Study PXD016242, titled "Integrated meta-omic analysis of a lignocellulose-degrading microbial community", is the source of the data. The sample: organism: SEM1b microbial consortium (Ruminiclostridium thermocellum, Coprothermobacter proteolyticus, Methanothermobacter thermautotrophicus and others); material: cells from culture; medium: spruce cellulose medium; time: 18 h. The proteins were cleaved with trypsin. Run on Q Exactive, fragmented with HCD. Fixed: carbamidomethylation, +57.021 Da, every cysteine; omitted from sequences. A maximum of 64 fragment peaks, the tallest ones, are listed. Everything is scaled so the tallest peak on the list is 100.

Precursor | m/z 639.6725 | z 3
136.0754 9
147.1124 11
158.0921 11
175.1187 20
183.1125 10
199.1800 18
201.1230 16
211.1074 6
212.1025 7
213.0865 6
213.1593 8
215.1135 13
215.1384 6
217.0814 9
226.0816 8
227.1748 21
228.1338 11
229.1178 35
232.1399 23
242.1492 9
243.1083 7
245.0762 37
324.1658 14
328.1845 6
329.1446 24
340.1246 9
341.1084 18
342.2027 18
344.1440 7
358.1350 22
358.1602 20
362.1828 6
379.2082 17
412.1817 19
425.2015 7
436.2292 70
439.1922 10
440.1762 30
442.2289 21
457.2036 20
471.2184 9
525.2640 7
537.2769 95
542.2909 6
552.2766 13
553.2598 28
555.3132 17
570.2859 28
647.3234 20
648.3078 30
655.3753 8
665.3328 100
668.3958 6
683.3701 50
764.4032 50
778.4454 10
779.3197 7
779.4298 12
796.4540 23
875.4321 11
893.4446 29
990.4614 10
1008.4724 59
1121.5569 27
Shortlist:
1. QNDVLLILDEVQTGFGR, secure
Molecular formula: C84H137N23O28
Error: -2.4 ppm
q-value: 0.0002
From protein: Acetylornithine aminotransferase (argD, O27392)
Protein positions: 209-225
Neutral mass: 1915.996 Da
Order taken from the database: Q1-N2
Interpreted peaks:
- y1-17, 158.0921
- y1, 175.1187
- int(LL-28), 199.1800
- int(LD-28), 201.1230
- int(VL), 213.1593
- a2, 215.1135
- int(DE-28), 217.0814
- b2-17, 226.0816
- int(LL), 227.1748
- int(VQ), 228.1338
- int(LD), 229.1178
- y2, 232.1399
- b2, 243.1083
- int(DE), 245.0762
- y6-18^2, 324.1658
- int(DVL), 328.1845
- int(NDV), 329.1446
- b3-18, 340.1246
- b3-17, 341.1084
- int(ILD), 342.2027
- int(DEV), 344.1440
- b3, 358.1350
- int(LDE), 358.1602
- y3-17, 362.1828
- y3, 379.2082
- y4, 436.2292
- b4-18, 439.1922
- b4-17, 440.1762
- int(NDVL), 442.2289
- b4, 457.2036
- y5, 537.2769
- a5, 542.2909
- b5-18, 552.2766
- b5-17, 553.2598
- b5, 570.2859
- y6-18, 647.3234
- y6-17, 648.3078
- a6, 655.3753
- y6, 665.3328
- b6, 683.3701
- y7, 764.4032
- b7-18, 778.4454
- b7-17, 779.4298
- b7, 796.4540
- y8-18, 875.4321
- y8, 893.4446
- y9-18, 990.4614
- y9, 1008.4724
- y10, 1121.5569